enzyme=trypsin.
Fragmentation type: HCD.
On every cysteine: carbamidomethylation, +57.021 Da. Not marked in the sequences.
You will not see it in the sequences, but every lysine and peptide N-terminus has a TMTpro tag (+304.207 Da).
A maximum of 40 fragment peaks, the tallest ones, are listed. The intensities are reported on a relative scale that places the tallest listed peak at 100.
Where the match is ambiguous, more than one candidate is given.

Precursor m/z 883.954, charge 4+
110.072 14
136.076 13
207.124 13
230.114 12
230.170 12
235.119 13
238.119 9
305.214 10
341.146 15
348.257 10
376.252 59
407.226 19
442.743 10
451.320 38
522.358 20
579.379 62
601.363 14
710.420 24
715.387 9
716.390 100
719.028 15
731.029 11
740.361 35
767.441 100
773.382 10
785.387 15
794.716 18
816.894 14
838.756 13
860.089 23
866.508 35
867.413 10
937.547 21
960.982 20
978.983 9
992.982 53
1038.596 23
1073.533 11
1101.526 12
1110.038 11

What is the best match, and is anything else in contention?
* APQDPASM[Oxidation]PCTRPPSAPHYLTAVGMGAK (secure)

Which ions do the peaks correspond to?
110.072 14 immonium H
136.076 13 immonium Y
207.124 13 internal PH-CO
230.114 12 none
230.170 12 none
235.119 13 internal PH
238.119 9 none
305.214 10 whole tag
341.146 15 internal PQD
348.257 10 a1
376.252 59 b1
407.226 19 none
442.743 10 none
451.320 38 y1
522.358 20 y2
579.379 62 y3
601.363 14 b3
710.420 24 y4
715.387 9 none
716.390 100 b4
719.028 15 none
731.029 11 none
740.361 35 b18 3+
767.441 100 y5
773.382 10 none
785.387 15 none
794.716 18 b19 3+
816.894 14 b12 2+
838.756 13 none
860.089 23 none
866.508 35 y6
867.413 10 none
937.547 21 y7
960.982 20 none
978.983 9 none
992.982 53 b16 2+
1038.596 23 y8
1073.533 11 none
1101.526 12 b8-NH3
1110.038 11 b18 2+

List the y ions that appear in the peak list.
y1, y2, y3, y4, y5, y6, y7 and y8.

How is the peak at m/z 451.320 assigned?
The peak at m/z 451.320 is the ion y1, which here means the last residue (K), charge 1+.

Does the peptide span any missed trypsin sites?
None were missed.